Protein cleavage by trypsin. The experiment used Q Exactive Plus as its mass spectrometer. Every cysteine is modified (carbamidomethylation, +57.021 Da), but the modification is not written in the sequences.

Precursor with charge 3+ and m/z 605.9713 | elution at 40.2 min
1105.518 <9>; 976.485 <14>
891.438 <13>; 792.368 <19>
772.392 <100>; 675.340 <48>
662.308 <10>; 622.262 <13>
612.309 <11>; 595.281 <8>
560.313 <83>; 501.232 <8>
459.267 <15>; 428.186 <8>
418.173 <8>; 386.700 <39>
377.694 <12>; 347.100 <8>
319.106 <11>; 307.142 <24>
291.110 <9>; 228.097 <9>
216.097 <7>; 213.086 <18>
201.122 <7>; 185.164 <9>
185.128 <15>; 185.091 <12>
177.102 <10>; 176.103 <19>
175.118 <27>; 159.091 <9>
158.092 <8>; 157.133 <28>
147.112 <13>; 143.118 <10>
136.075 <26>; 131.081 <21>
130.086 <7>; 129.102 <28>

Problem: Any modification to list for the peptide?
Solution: No, there is none to report.

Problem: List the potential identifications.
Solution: AIANNQVEGFPDTGQVR (confident, 99%)

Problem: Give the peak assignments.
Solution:
a2	157.13
y1-17	158.09
y1	175.12
int(PD-28)	185.09
b2	185.13
int(PD)	213.09
y7-18^2	377.69
y7^2	386.70
int(ANNQ)	428.19
y4	459.27
y5	560.31
b6-17	595.28
b6	612.31
y6	675.34
y7	772.39
y9	976.49
y10	1105.52

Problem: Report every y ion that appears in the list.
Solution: y1, y4, y5, y6, y7, y9 and y10.

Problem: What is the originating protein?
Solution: ABC transporter domain-containing protein (PHATRDRAFT_27838, B7G0T6), residues 454 to 470.